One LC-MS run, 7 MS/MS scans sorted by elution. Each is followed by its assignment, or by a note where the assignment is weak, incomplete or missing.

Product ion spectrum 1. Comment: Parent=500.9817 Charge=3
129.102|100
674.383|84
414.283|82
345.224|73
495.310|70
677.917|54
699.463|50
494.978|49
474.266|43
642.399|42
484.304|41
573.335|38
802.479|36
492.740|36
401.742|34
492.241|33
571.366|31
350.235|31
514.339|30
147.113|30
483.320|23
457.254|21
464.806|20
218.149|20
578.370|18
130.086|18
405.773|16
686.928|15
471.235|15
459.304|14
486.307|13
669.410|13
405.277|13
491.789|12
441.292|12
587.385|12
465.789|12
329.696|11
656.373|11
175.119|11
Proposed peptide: none found

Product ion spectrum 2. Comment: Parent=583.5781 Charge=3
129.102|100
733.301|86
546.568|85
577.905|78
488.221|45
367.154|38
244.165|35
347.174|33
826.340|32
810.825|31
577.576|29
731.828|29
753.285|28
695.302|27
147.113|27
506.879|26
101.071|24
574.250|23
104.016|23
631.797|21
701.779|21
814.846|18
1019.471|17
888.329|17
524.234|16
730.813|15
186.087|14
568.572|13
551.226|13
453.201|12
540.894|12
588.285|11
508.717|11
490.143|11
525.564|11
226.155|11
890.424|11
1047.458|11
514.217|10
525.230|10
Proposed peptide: not identified

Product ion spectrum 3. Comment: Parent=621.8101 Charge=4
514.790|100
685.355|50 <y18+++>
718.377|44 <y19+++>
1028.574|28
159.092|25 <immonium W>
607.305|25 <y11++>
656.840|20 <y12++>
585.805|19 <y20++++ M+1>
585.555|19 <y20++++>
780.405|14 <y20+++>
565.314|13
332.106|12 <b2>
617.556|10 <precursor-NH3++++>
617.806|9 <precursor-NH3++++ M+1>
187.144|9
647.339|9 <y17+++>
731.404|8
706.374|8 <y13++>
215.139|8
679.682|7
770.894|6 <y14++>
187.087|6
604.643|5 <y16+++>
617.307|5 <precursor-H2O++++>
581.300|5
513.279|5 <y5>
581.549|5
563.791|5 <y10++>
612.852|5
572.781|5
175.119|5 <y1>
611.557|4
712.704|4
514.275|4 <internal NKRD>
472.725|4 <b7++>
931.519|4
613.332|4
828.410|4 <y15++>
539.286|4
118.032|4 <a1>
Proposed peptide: [+42.0106]-CWVNKRDEVVSQQNSRPSGPR (0.90); or CWVNK[+42.0106]RDEVVSQQNSRPSGPR (0.10)
Chemical formula: C103H166N36O34S | Organism: Akkermansia muciniphila

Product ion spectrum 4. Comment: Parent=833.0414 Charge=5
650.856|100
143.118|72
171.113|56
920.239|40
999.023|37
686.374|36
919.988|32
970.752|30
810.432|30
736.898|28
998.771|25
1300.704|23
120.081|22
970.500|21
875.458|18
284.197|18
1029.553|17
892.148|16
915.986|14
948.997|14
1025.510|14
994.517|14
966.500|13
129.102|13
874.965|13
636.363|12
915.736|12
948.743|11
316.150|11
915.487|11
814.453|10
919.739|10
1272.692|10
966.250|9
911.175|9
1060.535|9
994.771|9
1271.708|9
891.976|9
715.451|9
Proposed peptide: no reliable match

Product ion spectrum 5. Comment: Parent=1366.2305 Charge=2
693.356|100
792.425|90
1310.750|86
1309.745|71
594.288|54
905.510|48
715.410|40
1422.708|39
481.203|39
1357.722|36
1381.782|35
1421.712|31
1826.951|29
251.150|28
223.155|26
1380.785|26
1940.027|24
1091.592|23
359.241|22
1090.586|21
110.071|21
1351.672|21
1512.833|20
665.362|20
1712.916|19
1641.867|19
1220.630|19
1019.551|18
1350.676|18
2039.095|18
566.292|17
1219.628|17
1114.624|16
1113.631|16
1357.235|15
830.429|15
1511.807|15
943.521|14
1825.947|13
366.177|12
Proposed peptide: no confident match

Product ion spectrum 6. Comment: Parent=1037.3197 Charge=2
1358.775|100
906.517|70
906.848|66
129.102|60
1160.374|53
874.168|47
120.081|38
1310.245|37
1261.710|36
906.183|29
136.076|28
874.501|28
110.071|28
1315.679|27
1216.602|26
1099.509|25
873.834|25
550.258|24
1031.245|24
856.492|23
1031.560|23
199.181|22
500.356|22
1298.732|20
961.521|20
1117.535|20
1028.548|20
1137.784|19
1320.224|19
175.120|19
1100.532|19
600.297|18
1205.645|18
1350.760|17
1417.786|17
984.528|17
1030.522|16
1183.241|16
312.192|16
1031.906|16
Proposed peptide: unidentified

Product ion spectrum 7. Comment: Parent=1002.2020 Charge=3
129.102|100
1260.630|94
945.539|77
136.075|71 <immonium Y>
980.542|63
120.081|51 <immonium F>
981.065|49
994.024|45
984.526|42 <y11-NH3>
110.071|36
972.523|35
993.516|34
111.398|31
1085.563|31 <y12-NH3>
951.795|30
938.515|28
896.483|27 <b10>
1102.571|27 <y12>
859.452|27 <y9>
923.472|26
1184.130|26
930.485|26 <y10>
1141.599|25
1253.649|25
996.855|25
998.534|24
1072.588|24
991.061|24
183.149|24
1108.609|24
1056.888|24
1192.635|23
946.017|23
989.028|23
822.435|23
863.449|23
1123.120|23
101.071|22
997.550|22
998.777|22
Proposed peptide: AANAEVGVAIANYFPTISLTAAGGLASADLR (0.35)

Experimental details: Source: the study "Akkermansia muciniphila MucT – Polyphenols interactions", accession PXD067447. Biological source: Akkermansia muciniphila ATCC BAA-835. Sample conditions: strain: MucT (ATCC BAA-835); material: cells; medium: basal medium; treatment: vehicle control; time: 12 h. Protease: trypsin. Instrument: Orbitrap Exploris 480 (fragmentation by HCD).